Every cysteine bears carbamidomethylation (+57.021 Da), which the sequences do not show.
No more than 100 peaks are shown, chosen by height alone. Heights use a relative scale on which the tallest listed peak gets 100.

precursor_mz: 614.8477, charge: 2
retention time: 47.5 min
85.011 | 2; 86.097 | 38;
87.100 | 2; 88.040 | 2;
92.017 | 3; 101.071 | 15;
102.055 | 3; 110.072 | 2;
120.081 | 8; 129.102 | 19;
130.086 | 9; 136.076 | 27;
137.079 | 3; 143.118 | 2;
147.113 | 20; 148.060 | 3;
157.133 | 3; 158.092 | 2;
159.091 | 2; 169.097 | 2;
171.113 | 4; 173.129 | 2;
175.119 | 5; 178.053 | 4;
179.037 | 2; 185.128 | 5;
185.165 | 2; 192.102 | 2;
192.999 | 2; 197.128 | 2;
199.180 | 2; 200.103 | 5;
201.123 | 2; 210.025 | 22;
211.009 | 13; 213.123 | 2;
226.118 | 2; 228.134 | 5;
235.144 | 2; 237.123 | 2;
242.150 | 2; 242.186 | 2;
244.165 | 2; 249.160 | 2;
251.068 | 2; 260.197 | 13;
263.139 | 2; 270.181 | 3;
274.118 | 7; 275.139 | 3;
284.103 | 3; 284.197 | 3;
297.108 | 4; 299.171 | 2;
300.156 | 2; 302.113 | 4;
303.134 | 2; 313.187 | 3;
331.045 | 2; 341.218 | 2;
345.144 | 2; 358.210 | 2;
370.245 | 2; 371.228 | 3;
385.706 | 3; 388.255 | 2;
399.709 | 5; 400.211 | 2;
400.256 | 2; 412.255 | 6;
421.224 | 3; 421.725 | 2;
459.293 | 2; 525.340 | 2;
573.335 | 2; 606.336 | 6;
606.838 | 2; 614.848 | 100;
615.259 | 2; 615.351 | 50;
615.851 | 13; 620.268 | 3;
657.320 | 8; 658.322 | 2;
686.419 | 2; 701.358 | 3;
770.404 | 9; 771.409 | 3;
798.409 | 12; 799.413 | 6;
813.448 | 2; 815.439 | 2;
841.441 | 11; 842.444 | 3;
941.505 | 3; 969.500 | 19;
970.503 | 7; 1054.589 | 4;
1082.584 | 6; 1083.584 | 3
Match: RLEEEIAQLK 0.99
Mods: none
Elemental formula: C53H93N15O18
Monoisotopic mass: 1227.6823 Da
Error: -1.2 ppm
Matched intensity: 62%
Cleavages seen: 5 of 9
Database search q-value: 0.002
Source protein: FERM domain-containing protein (PLOB_00032309, A0ABN8NYM4)
Position in protein: 337-346
Organism: Porites lobata
Measured neutral mass: 1227.681 Da
Order not shown by the fragments: R1-E5
Fragment matches: 86.097: imm. L/I | 87.100: imm. L/I iso1 | 101.071: imm. Q | 102.055: imm. E | 129.102: y1-H2O | 130.086: y1-NH3 | 147.113: y1 | 242.186: y2-H2O | 260.197: y2 | 313.187: internal IAQ | 370.245: y3-H2O | 371.228: y3-NH3 | 385.706: b6^2 | 388.255: y3 | 421.224: b7^2 | 421.725: b7^2 iso1 | 459.293: y4 | 606.336: p-NH3^2 | 606.838: p-NH3^2 iso1 | 614.848: p^2 | 615.351: p^2 iso1 | 615.851: p^2 iso2 | 657.320: b5 | 658.322: b5 iso1 | 770.404: b6 | 771.409: b6 iso1 | 813.448: a7 | 841.441: b7 | 842.444: b7 iso1 | 941.505: a8 | 969.500: b8 | 970.503: b8 iso1 | 1054.589: a9 | 1082.584: b9 | 1083.584: b9 iso1

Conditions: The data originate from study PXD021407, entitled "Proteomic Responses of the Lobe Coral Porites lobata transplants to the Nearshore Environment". Sample origin: Porites lobata. Recorded for this sample: material: coral fragment; extract: host S9 post-mitochondrial protein fraction, tryptic digest. Cleaved with trypsin. Spectra from Q Exactive, fragmentation method HCD.